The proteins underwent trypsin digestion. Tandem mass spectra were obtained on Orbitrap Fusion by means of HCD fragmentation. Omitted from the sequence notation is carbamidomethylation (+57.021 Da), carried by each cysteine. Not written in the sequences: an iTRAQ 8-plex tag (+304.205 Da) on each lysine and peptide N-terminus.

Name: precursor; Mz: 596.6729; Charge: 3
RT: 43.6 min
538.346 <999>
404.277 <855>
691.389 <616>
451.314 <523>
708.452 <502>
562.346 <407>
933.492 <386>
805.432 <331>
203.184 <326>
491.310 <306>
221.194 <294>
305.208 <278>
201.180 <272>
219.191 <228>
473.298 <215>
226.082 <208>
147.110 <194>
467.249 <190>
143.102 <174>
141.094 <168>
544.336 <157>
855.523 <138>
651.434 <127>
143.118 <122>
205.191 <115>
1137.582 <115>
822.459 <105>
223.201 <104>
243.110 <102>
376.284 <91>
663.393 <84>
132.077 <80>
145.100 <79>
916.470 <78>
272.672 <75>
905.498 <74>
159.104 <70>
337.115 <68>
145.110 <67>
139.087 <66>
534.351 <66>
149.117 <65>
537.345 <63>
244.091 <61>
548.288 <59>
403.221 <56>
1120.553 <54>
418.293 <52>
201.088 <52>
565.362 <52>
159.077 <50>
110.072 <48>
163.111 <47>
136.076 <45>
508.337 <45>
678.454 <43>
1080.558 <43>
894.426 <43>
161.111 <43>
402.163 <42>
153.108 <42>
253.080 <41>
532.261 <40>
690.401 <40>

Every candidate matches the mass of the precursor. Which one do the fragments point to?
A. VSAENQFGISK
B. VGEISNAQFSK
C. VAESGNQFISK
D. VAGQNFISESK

The answer is A, VSAENQFGISK.

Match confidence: 99%
Peak identities: 159.077 is int(SA), 201.088 is int(AE), 226.082 is int(EN-H2O), 243.110 is int(NQ), 244.091 is int(EN), 376.284 is a1, 402.163 is int(SAEN), 404.277 is b1, 451.314 is y1, 473.298 is b2-H2O, 491.310 is b2, 534.351 is a3, 538.346 is y2, 544.336 is b3-H2O, 562.346 is b3, 651.434 is y3, 663.393 is a4, 691.389 is b4, 708.452 is y4, 805.432 is b5, 855.523 is y5, 905.498 is a6, 916.470 is b6-NH3, 933.492 is b6, 1080.558 is b7, 1120.553 is b8-NH3, 1137.582 is b8